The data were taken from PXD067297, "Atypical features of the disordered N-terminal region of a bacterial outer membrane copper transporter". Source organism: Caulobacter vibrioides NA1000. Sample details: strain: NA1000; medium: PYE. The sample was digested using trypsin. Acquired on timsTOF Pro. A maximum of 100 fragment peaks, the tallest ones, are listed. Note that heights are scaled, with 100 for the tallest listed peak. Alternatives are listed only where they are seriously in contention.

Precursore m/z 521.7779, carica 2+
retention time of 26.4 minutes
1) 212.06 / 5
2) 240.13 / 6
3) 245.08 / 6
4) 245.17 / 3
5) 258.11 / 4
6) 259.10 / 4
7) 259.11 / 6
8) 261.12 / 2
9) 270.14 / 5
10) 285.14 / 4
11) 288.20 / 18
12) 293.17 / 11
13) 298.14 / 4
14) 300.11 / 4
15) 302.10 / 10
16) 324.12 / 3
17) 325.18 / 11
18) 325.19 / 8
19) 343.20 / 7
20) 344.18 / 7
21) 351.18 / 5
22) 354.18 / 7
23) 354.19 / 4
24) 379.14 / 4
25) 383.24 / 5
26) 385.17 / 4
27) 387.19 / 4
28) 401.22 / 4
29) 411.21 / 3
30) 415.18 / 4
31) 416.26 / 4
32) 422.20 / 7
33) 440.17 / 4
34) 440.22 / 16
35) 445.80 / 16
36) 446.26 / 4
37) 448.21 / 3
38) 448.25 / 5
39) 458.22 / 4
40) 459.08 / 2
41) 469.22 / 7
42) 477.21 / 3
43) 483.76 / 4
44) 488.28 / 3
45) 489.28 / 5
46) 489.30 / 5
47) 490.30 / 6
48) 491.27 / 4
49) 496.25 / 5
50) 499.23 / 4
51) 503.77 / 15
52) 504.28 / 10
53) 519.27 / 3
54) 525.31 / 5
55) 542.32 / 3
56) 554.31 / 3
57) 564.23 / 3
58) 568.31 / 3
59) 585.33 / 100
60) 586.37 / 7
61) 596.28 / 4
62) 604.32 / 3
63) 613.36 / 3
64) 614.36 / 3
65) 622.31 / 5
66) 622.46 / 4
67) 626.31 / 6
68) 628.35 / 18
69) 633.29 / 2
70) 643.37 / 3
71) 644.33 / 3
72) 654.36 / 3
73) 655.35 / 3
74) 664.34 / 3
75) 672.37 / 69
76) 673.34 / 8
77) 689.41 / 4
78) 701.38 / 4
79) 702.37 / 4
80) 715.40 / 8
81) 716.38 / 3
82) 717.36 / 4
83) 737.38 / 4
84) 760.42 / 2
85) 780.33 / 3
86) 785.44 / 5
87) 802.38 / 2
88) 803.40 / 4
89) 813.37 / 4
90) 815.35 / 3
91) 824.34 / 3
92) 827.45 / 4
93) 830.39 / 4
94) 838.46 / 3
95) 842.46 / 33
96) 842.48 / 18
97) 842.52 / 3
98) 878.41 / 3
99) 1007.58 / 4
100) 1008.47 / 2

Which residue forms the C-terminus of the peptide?
R, that is, arginine.

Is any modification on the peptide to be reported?
No modification to report.

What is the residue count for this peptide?
Length: 10 residues.

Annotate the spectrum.
y2 +LR (288.20), y4 +AE (488.28), y5 +P (585.33), y5 2+ (293.17), y6 +S (672.37), y7 +L (785.44), y8 +G (842.48), b3 +EAG (258.11), b5 +LS (458.22), b7 +PA (626.31), y5-NH3 (568.31), y6-H2O (654.36), y6-NH3 (655.35), y9-H2O 2+ (448.25), b5-H2O (440.22), int(PAE) (298.14), int(SPAE) (385.17)

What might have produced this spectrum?
EAGLSPAELR, 99%

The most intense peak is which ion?
The ion observed at m/z 585.33 is y5. It represents the last 5 residues (PAELR), charge 1+.